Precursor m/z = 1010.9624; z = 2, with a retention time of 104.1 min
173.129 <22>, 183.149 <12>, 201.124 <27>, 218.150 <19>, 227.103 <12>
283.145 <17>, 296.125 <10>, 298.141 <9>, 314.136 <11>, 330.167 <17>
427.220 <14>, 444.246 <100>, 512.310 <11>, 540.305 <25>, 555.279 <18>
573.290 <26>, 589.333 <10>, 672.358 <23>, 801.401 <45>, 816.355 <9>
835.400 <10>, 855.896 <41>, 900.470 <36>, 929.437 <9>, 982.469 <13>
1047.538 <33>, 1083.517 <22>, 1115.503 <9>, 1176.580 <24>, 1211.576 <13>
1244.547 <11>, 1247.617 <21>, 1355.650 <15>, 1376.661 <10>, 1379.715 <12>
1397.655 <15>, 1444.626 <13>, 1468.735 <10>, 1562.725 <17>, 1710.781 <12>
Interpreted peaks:
589.33 y5
835.40 y7 +MD
982.47 y8 +F
1083.52 y9 +T
1211.58 y10 +Q
1397.66 y11 +W
1710.78 y14 +PSE
855.90 y14 2+
283.15 a2
Best candidate: FYPSEWQTFMDSLQNK (prob. 90%)
Formula: C93H129N21O28S
Calculated mass: 2019.9037 Da
Bonds covered: 7 of 15
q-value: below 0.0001
Source protein: Nucleolar protein 16 (Nop16, G3H196)
Residues: 158-173
Organism: Cricetulus griseus
Observed mass: 2019.910 Da
Order not fixed by the main ion series: F1-Y2, P3-E5, M10-D11, S12-K16
Probable co-eluting peptide: SLEPLPSSGPDFGALGEEAEFVEVEPEAK/3 at m/z 1010.83, with b2 201.12, y2 218.15, b3 330.17, b4 427.22, y4 444.25, b5 540.31, y5 573.29, y6 672.36, y7 801.40, y8 900.47, y9 1047.54, y10 1176.58, y11 1247.62, b14 1355.65, y12 1376.66, b15 1468.74, y14 1562.73

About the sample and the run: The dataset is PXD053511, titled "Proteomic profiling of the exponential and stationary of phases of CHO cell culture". Organism(s): Cricetulus griseus. Sample conditions: strain: CHO-K1GS (non-antibody producing); material: cell pellet; medium: CD FortiCHO with 4 mM L-glutamine; treatment: cycloheximide before harvest; dose: 100 µg/ml for 5 min; time: 96 h (exponential phase). The proteins underwent trypsin digestion. The instrument in this experiment was Orbitrap Eclipse; ions were fragmented by HCD.